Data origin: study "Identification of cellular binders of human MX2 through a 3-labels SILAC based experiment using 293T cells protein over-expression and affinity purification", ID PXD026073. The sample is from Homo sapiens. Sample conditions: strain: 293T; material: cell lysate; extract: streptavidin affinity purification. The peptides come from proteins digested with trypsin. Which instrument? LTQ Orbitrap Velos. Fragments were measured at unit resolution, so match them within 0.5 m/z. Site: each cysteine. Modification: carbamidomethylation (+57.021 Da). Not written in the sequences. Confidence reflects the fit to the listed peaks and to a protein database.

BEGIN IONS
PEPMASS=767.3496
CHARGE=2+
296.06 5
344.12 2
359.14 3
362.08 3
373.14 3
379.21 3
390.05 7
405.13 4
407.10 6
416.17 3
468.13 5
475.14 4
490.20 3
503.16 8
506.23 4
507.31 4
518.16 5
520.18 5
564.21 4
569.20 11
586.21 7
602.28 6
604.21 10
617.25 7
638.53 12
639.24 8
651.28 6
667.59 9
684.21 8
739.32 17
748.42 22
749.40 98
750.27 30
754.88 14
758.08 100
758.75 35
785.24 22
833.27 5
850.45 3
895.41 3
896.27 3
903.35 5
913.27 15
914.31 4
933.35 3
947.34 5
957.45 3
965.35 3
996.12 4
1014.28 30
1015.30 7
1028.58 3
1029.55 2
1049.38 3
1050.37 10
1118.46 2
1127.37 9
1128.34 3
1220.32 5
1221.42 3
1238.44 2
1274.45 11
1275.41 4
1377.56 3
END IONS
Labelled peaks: 758.08: parent-H2O²⁺, 749.40: b(6), 1014.28: y(9), 750.27: b(6) iso1, 785.24: y(7), 913.27: y(8), 1274.45: y(11), 569.20: y(5), 604.21: b(5)-NH3, 1127.37: y(10), 684.21: y(6), 503.16: b(4)-NH3, 1015.30: y(9) iso1, 390.05: b(3)-NH3, 407.10: b(3), 296.06: y(2), 520.18: b(4), 468.13: y(4), 947.34: b(8)-H2O, 833.27: b(7)-NH3, 564.21: y(10)²⁺, 914.31: y(8) iso1, 1275.41: y(11) iso1, 965.35: b(8), 379.21: a(3), 896.27: y(8)-NH3, 1049.38: b(9)-NH3, 850.45: b(7), 1128.34: y(10) iso1, 1238.44: b(11)
Shortlist:
1. QMFLTQTDTGDDR(+6), probability 99%
Theoretical neutral mass: 1532.6873 Da
Mass error: -1.7 ppm
Bonds covered: 9 of 12
Protein: DNA-dependent protein kinase catalytic subunit (PRKDC, P78527)
Species: Homo sapiens
Order not fixed by the main ion series: Q1-M2, G10-D11, D12-R13